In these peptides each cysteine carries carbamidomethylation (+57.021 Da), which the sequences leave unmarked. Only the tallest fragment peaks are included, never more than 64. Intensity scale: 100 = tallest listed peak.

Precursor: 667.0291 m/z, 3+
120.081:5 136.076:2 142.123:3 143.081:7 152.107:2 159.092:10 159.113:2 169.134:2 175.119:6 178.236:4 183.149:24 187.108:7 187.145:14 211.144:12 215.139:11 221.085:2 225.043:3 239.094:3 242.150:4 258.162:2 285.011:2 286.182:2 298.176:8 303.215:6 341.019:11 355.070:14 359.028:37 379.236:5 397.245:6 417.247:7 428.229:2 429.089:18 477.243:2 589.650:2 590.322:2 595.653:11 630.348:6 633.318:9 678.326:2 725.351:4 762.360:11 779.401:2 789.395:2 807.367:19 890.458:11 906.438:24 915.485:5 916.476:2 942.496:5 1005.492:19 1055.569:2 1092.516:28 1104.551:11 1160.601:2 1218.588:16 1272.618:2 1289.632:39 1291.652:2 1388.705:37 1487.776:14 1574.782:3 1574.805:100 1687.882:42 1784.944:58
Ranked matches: {"LTPLSVVANVDKETDIER": "99%"}
PTMs: none; Chemical formula: C86H147N23O31; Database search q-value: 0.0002; From protein: Uncharacterized protein LOC113500651 (LOC113500651, A0A7E5WA12); Position in protein: 56-73; Residues whose order the peaks leave open: L1-T2, T14-D15, I16-E17
Fragment matches: y14 at 1574.805, y16 at 1784.944, y15 at 1687.882, y11 at 1289.632, y12 at 1388.705, internal-PL-28 at 183.149, y8 at 1005.492, y10 at 1218.588, a2 at 187.145, y13 at 1487.776, internal-PL at 211.144, y16^3+ at 595.653, b2 at 215.139, y7 at 890.458, y9 at 1104.551, y6 at 762.360, y5 at 633.318, internal-PLS at 298.176, internal-SV at 187.108, y3 at 417.247, y1 at 175.119, internal-PLSV at 397.245, internal-SV-28 at 159.113, y14-17^2+ at 779.401, y11-17 at 1272.618

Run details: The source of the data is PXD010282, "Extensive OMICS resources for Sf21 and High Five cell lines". Species in the dataset: Spodoptera frugiperda and Trichoplusia ni. Experimental condition: strain: High Five; material: cells; extract: tryptic peptides, high pH reversed-phase prefractionated; method: MaxQuant Andromeda peak list, HCD FTMS. Digestion protease: trypsin. Fragments with a clear isotope pattern were recalculated as singly charged ions.